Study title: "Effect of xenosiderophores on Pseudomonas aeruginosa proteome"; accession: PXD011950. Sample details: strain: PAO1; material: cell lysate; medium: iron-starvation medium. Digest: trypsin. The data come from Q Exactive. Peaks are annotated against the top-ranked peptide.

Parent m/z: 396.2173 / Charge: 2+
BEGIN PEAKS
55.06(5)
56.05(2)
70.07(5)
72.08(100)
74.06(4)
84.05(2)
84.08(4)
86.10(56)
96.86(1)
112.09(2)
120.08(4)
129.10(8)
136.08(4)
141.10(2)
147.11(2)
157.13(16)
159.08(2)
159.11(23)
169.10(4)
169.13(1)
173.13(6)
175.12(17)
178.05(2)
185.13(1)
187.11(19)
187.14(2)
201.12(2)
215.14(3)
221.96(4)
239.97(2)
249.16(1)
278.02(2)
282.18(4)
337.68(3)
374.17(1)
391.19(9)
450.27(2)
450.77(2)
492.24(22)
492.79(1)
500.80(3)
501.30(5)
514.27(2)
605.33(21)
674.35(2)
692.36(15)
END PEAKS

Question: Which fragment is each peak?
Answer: 175.12 (y1 +R), 391.19 (y3 +TD), 492.24 (y4 +T), 605.33 (y5 +L), 692.36 (y6 +S), 187.11 (b2 +VS), 374.17 (y3-NH3), 674.35 (y6-H2O), 337.68 (y6-H2O^2), 169.10 (b2-H2O), 282.18 (b3-H2O), 159.11 (a2), 173.13 (internal-SL-CO), 187.14 (internal-LT-CO), 201.12 (internal-SL), 215.14 (internal-LT), 72.08 (imm(V)), 74.06 (imm(T)), 86.10 (imm(L/I)), 112.09 (imm(R-NH3))

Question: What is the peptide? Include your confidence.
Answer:
#1 VSLTTDR (confidence 99%)

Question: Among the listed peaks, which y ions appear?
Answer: y1, y3, y4, y5 and y6.